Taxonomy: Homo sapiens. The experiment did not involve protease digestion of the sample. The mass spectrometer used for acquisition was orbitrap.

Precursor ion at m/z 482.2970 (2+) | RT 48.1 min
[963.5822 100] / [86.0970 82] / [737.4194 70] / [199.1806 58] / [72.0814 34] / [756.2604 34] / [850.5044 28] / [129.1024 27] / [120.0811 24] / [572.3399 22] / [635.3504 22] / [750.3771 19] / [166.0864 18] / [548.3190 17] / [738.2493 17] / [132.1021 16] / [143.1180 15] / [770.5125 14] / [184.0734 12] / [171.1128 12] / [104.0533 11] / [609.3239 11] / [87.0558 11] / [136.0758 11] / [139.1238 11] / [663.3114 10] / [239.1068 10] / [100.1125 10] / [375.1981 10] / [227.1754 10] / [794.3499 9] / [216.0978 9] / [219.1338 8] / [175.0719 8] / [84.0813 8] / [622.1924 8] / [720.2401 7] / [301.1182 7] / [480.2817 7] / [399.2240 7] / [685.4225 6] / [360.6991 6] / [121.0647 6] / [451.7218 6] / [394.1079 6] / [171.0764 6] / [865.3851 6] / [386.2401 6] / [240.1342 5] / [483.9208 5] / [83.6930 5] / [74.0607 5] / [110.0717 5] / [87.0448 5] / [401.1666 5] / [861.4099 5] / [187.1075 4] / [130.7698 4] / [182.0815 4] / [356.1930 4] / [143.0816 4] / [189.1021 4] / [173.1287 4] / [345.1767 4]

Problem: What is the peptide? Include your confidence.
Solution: LIKEKSVF, secure, 99%

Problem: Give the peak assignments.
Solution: 72.0814 = imm(V); 84.0813 = imm(K-NH3); 86.0970 = imm(L/I); 120.0811 = imm(F); 166.0864 = y1; 199.1806 = a2; 227.1754 = b2; 345.1767 = int EKS; 360.6991 = y6-NH3++; 386.2401 = int KEK; 480.2817 = y4; 609.3239 = y5; 737.4194 = y6; 850.5044 = y7; 963.5822 = p

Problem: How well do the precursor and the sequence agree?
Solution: Since the calculated m/z is 482.2973, the error works out to -0.6 ppm.

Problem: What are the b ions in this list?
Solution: b2.